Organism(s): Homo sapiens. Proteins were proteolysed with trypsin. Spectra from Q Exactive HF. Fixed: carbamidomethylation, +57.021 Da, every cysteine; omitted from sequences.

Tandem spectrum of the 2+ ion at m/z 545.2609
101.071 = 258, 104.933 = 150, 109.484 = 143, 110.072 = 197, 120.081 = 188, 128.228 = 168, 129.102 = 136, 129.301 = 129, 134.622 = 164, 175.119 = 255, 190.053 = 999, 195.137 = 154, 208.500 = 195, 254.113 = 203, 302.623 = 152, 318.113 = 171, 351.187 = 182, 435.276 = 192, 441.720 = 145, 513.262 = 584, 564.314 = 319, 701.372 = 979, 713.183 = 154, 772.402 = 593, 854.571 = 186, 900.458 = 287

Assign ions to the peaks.
m/z 175.119: y1 +R
m/z 435.276: y3 +LF
m/z 564.314: y4 +E
m/z 701.372: y5 +H
m/z 351.187: y5++
m/z 772.402: y6 +A
m/z 900.458: y7 +Q
m/z 190.053: b1 +[+42.0106]-M[+15.9949]
m/z 318.113: b2 +Q
m/z 254.113: b2-CH4SO
m/z 513.262: parent-CH4SO++
m/z 101.071: immonium Q
m/z 110.072: immonium H
m/z 120.081: immonium F

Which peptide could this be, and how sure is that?
[+42.0106]-M[+15.9949]QAHELFR (99%)